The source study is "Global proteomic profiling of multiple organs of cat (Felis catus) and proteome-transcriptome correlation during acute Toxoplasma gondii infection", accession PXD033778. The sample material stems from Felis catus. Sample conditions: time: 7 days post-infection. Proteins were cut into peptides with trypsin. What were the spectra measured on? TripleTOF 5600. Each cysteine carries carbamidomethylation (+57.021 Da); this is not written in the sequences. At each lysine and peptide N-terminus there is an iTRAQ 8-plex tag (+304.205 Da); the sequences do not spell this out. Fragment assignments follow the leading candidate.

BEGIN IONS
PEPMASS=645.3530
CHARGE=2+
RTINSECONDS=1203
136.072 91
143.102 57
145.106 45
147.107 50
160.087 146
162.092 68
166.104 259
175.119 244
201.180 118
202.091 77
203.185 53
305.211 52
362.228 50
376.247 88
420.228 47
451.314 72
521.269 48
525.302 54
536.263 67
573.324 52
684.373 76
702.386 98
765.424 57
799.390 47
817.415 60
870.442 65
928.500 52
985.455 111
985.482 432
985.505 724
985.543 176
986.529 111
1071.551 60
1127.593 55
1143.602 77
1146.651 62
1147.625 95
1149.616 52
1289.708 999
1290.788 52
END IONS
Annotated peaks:
ion	m/z
y1	175.119
intact tag	305.211
b1	362.228
y3-NH3	420.228
y4-NH3	521.269
b2	525.302
y6	765.424
y7	928.500
precursor	1289.708
Peptide: GYQVTYVR
Match confidence: 0.90
Also possible: none found
PTMs: only the fixed ones; Theoretical neutral mass: 1288.7082 Da; Bonds covered: 3 of 7; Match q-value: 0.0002; Taxon: Felis catus; Measured neutral mass: 1288.691 Da